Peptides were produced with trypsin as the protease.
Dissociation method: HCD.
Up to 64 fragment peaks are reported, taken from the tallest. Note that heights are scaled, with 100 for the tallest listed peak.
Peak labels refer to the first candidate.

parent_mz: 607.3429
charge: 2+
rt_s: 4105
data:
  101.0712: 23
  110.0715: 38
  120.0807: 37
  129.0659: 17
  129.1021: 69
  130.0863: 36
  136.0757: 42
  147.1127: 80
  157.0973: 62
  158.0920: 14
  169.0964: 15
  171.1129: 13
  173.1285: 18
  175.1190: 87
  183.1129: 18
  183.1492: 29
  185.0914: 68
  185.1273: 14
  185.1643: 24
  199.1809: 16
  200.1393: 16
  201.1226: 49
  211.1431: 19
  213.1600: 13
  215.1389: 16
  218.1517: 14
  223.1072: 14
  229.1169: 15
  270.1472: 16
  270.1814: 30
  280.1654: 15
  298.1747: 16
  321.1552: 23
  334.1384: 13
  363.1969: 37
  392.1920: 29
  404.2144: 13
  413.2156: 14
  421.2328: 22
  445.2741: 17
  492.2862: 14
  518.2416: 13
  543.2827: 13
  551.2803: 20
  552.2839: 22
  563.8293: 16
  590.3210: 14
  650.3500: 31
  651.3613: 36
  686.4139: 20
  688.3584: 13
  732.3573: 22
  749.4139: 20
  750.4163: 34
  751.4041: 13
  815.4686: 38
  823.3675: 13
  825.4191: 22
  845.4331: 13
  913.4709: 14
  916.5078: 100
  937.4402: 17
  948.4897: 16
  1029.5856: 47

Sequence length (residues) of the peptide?
11 residues in total.

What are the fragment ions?
* 147.1127 = y1
* 445.2741 = y4
* 686.4139 = y6
* 815.4686 = y7
* 916.5078 = y8
* 1029.5856 = y9
* 563.8293 = y10(2+)
* 185.0914 = b2
* 298.1747 = b3
* 129.1021 = y1-H2O
* 130.0863 = y1-NH3
* 280.1654 = b3-H2O
* 751.4041 = b7-H2O
* 157.0973 = a2
* 270.1814 = a3
* 101.0712 = immonium Q

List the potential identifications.
SPLTEQIQAVK (confidence 98%)